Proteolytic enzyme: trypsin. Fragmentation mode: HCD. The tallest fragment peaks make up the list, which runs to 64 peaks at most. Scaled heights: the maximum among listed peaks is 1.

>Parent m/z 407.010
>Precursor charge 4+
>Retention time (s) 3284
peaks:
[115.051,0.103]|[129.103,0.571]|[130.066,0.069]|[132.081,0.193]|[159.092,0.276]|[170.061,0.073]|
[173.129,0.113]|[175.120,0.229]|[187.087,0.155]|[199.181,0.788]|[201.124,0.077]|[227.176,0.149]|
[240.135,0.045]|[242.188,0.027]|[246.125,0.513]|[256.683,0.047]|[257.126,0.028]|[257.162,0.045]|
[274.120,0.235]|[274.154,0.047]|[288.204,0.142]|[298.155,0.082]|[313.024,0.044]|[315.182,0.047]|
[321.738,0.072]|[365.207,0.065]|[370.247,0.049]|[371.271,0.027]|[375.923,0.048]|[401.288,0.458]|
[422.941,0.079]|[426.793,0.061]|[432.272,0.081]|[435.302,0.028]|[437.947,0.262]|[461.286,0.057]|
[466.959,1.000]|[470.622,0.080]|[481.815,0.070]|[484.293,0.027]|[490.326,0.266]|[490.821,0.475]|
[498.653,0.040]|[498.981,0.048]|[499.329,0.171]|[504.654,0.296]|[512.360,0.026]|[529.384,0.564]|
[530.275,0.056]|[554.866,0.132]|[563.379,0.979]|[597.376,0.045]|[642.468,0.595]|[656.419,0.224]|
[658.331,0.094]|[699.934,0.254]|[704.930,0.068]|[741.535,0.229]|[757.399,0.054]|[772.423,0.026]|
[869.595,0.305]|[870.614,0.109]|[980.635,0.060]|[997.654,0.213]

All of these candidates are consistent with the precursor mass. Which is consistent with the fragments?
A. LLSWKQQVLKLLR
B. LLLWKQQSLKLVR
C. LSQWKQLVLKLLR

A
Looking at matched b and y ions, we get 20 for A, 5 for B and 10 for C.

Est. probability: 90%
Interpreted peaks:
- imm(W), 159.09
- int. LS-CO, 173.13
- y1, 175.12
- a2, 199.18
- int. LS, 201.12
- b2, 227.18
- int. LK, 242.19
- int. SW-CO, 246.13
- y4-NH3 2+, 256.68
- int. QQ, 257.13
- int. KQ, 257.16
- int. SW, 274.12
- y2, 288.20
- int. WK, 315.18
- y5 2+, 321.74
- y6 2+, 371.27
- y9 3+, 375.92
- y3, 401.29
- y7-NH3 2+, 426.79
- y7 2+, 435.30
- y10 3+, 437.95
- y11 3+, 466.96
- int. KQQV, 484.29
- y8-NH3 2+, 490.82
- y8 2+, 499.33
- y12 3+, 504.65
- y4-NH3, 512.36
- y4, 529.38
- int. SWKQ, 530.28
- y9-NH3 2+, 554.87
- y9 2+, 563.38
- y5, 642.47
- y10 2+, 656.42
- y11 2+, 699.93
- y6, 741.54
- y7, 869.60
- y8-NH3, 980.64
- y8, 997.65